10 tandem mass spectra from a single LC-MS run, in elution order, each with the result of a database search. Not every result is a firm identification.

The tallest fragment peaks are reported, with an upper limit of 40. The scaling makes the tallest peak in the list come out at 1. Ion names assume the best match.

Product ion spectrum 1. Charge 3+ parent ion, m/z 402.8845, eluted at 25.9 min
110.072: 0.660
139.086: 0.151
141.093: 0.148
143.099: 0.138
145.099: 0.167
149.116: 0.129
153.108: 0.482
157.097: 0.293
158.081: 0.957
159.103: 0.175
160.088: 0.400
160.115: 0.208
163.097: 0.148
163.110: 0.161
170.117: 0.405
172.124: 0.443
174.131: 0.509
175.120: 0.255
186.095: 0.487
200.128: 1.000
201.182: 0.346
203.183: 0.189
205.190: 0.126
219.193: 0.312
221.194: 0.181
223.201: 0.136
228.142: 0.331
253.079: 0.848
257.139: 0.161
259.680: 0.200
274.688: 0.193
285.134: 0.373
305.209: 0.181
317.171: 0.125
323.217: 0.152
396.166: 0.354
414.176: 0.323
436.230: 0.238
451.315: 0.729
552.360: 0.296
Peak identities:
* 451.315 = y1
* 285.134 = b2
* 414.176 = b3
* 396.166 = b3-H2O
* 257.139 = a2
* 110.072 = imm(H)
Plausible peptides:
1) HFELGGDK[iTRAQ8plex] [very weak]
Precursor neutral mass: 1205.632 Da

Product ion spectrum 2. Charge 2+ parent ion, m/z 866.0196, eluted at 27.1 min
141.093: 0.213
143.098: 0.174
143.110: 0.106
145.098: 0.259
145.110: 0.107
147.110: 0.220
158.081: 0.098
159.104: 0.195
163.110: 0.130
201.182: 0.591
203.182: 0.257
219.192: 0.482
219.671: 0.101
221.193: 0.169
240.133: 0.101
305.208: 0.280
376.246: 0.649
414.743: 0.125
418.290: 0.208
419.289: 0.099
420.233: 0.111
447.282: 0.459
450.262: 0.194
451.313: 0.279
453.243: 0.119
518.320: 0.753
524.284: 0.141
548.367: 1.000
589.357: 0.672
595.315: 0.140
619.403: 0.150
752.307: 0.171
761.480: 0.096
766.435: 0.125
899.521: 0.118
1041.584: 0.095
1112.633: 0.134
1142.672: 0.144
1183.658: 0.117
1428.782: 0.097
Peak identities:
* 451.313 = y1
* 548.367 = y2
* 619.403 = y3
* 761.480 = y5
* 1142.672 = y10
* 376.246 = b1
* 447.282 = b2
* 518.320 = b3
* 589.357 = b4
* 899.521 = b8
* 1041.584 = b10
* 1112.633 = b11
* 1183.658 = b12
* 419.289 = a2
* 240.133 = int. AAP
* 453.243 = int. PAAAAA
* 305.208 = whole tag
Plausible peptides:
1) [iTRAQ8plex]-AAAAPAAAAAAAPK[iTRAQ8plex] [very strong]
Modifications: an iTRAQ 8-plex tag on the N-terminus and an iTRAQ 8-plex tag on K14 | Elemental formula: C63[13C]14H131N21[15N]2O21 | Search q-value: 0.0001 | Species: Penaeus vannamei | Precursor neutral mass: 1730.025 Da | Residues the ladder does not order: P5-A8

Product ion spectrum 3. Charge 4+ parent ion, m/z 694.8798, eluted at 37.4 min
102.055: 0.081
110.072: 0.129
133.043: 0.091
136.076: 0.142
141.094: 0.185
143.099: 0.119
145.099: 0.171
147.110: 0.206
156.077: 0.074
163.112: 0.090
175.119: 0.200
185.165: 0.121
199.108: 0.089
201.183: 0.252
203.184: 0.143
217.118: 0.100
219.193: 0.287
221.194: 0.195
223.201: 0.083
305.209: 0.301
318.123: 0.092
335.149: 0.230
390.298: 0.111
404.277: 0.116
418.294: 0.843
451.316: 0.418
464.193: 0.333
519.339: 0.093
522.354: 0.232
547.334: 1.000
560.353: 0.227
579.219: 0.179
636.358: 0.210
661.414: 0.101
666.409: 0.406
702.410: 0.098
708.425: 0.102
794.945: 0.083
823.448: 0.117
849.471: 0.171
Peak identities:
* 451.316 = y1
* 522.354 = y2
* 708.425 = y4
* 823.448 = y5
* 418.294 = b1
* 560.353 = b5 2+
* 794.945 = b9 2+
* 390.298 = a1
* 702.410 = int. PDGK[iTRAQ8plex]
* 102.055 = imm(E)
Plausible peptides:
1) [iTRAQ8plex]-IPDGK[iTRAQ8plex]PEN[Deamidated]QFAFN[Deamidated]GEAK[iTRAQ8plex] [weak]
2) [iTRAQ8plex]-IPDGK[iTRAQ8plex]PENQ[Deamidated]FAFN[Deamidated]GEAK[iTRAQ8plex] [very weak]
3) [iTRAQ8plex]-IPDGK[iTRAQ8plex]PENQFAFN[Deamidated]GEAK[iTRAQ8plex] selected as M+1 [very weak]
Precursor neutral mass: 2775.490 Da

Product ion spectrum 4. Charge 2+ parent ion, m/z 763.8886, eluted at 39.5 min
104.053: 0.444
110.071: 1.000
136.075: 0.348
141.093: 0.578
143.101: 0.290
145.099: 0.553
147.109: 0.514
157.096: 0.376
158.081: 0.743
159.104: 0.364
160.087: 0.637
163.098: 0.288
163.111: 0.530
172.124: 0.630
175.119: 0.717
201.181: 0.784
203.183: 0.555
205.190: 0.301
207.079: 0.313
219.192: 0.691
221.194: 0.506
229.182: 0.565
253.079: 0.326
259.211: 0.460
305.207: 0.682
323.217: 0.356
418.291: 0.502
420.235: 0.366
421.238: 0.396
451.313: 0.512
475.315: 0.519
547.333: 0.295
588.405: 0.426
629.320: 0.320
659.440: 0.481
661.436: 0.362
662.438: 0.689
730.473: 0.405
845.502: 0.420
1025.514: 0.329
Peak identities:
* 207.079 = y2
* 475.315 = b2
* 588.405 = b3
* 659.440 = b4
* 730.473 = b5
* 845.502 = b6
* 104.053 = imm(M)
Plausible peptides:
1) [iTRAQ8plex]-GILAADESTGTMG [very strong]
Modifications: an iTRAQ 8-plex tag on the N-terminus | Elemental formula: C56[13C]7H107N16[15N]O24S | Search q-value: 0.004 | Species: Penaeus vannamei | Precursor neutral mass: 1525.763 Da | Residues the ladder does not order: G1-I2, E7-T11, M12-G13

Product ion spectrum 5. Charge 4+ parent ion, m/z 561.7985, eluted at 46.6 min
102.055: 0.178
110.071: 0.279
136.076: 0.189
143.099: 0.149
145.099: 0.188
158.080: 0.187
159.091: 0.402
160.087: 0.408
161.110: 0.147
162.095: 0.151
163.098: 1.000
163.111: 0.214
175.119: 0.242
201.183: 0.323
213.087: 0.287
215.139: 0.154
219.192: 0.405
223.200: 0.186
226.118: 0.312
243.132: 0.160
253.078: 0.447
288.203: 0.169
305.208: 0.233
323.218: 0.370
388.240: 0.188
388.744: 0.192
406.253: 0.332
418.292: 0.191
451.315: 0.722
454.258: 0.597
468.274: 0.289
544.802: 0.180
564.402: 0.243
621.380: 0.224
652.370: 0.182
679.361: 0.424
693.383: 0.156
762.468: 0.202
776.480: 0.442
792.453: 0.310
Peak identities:
* 451.315 = y1
* 544.802 = y7 2+
* 243.132 = b2
* 215.139 = a2
* 102.055 = imm(E)
* 110.071 = imm(H)
Plausible peptides:
1) LESDINELEIALDHSNK[iTRAQ8plex] [weak]
Precursor neutral mass: 2243.165 Da

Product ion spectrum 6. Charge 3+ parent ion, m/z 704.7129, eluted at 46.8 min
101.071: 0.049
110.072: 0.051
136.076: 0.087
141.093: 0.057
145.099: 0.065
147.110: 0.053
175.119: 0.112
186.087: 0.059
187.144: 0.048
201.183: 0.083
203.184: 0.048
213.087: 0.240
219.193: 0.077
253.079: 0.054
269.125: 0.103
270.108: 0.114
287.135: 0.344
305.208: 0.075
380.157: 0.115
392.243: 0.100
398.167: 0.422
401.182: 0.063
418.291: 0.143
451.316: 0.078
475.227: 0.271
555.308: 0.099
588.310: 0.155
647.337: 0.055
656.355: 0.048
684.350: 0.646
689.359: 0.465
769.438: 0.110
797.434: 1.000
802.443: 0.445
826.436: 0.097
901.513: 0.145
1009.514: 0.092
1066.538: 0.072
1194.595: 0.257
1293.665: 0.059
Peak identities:
* 175.119 = y1
* 475.227 = y4
* 588.310 = y5
* 689.359 = y6
* 802.443 = y7
* 392.243 = b1
* 555.308 = b2
* 684.350 = b3
* 797.434 = b4
* 1009.514 = b6
* 1066.538 = b7
* 1194.595 = b8
* 287.135 = y2-NH3
* 401.182 = y3-NH3
* 656.355 = a3
* 769.438 = a4
* 186.087 = int. GQ
* 213.087 = int. PD
* 270.108 = int. PDG
* 398.167 = int. PDGQ
* 101.071 = imm(Q)
* 136.076 = imm(Y)
Plausible peptides:
1) [iTRAQ8plex]-SYELPDGQIITIGNER selected as M+3 [very strong]
Modifications: an iTRAQ 8-plex tag on the N-terminus | Elemental formula: C85[13C]7H149N24[15N]O31 | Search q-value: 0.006 | Species: Penaeus vannamei | Precursor neutral mass: 2111.117 Da (M+3 peak) | Residues the ladder does not order: P5-D6, G13-E15

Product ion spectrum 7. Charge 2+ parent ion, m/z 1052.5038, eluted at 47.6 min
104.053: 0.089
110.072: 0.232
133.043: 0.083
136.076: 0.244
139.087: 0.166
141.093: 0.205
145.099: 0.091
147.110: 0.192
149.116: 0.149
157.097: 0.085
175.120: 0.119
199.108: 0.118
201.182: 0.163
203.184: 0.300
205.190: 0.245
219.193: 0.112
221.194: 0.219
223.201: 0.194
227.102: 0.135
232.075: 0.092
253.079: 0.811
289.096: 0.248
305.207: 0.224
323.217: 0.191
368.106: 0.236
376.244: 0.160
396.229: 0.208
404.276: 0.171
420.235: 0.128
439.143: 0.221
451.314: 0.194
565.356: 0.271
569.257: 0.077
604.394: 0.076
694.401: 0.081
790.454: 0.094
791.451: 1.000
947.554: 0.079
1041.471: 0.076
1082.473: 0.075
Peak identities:
* 175.120 = y1
* 1082.473 = y9
* 376.244 = b1
* 104.053 = imm(M)
* 136.076 = imm(Y)
Plausible peptides:
1) [iTRAQ8plex]-AMTLWDTAGQEEYER [weak]
Precursor neutral mass: 2102.993 Da

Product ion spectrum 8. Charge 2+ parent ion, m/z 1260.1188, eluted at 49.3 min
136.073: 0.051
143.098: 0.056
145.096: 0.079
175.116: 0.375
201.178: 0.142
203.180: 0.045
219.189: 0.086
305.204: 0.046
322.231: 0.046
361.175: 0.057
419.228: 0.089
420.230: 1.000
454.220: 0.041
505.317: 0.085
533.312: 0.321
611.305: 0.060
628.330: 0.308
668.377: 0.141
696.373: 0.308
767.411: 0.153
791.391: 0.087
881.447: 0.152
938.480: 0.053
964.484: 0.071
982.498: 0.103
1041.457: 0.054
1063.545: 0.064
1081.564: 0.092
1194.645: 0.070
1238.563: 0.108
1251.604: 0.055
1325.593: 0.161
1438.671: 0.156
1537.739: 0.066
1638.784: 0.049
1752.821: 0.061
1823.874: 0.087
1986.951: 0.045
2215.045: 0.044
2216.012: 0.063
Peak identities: none
Plausible peptides: unknown
Precursor neutral mass: 2518.223 Da

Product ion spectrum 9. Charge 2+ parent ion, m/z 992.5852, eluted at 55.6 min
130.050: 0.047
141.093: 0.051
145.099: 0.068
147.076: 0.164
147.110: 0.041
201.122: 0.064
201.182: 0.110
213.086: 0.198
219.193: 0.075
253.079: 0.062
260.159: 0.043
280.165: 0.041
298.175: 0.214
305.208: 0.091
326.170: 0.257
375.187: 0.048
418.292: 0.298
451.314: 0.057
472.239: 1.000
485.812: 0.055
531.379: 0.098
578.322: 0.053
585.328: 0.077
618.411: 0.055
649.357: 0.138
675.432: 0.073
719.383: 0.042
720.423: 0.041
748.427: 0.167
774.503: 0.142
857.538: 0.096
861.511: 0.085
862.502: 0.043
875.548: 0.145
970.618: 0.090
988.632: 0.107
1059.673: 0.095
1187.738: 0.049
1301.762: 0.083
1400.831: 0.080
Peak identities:
* 147.076 = y1
* 260.159 = y2
* 418.292 = b1
* 531.379 = b2
* 618.411 = b3
* 675.432 = b4
* 774.503 = b5
* 875.548 = b6
* 988.632 = b7
* 1059.673 = b8
* 1187.738 = b9
* 1301.762 = b11
* 1400.831 = b12
* 130.050 = y1-NH3
* 857.538 = b6-H2O
* 970.618 = b7-H2O
Plausible peptides:
1) [iTRAQ8plex]-LLSGVTIAQGGVLPNIQ [very strong]
Modifications: an iTRAQ 8-plex tag on the N-terminus | Elemental formula: C82[13C]7H154N23[15N]O26 | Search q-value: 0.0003 | Precursor neutral mass: 1983.156 Da | Residues the ladder does not order: L13-N15

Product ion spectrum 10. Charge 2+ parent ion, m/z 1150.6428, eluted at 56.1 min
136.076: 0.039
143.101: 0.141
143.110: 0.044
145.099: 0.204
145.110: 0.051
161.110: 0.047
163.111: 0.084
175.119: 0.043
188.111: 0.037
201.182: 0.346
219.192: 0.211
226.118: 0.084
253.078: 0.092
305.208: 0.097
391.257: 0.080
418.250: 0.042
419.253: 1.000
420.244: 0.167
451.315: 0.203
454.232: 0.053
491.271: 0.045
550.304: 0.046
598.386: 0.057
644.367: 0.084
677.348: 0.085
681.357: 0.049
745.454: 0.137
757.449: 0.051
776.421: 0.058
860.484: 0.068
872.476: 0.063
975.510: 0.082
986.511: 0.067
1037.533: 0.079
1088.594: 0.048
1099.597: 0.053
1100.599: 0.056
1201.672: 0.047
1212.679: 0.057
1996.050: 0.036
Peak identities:
* 451.315 = y1
* 598.386 = y2
* 745.454 = y3
* 860.484 = y4
* 975.510 = y5
* 1088.594 = y6
* 1201.672 = y7
* 419.253 = b1
* 644.367 = b3
* 757.449 = b4
* 872.476 = b5
* 986.511 = b6
* 1099.597 = b7
* 1212.679 = b8
* 391.257 = a1
* 226.118 = int. PQ
* 454.232 = int. PQLN[Deamidated]
* 681.357 = int. PQLN[Deamidated]NL
* 1100.599 = b7 iso1
Plausible peptides:
1) [iTRAQ8plex]-NPQLN[Deamidated]NLLIDDFFK[iTRAQ8plex] [very strong]
Modifications: an iTRAQ 8-plex tag on the N-terminus, deamidation on N5 and an iTRAQ 8-plex tag on K14 | Elemental formula: C92[13C]14H166N24[15N]2O30 | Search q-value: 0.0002 | Species: Penaeus vannamei | Precursor neutral mass: 2299.271 Da | Residues the ladder does not order: P2-Q3

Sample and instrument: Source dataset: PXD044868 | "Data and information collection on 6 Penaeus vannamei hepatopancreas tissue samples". The analysed material came from Penaeus vannamei. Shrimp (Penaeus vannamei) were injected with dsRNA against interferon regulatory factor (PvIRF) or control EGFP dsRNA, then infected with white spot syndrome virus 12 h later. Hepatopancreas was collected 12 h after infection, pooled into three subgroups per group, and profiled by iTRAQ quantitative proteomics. Sample details: material: hepatopancreas; treatment: white spot syndrome virus infection; time: 12 h post infection. Peptides were produced with trypsin as the protease. MS instrument: Q Exactive HF.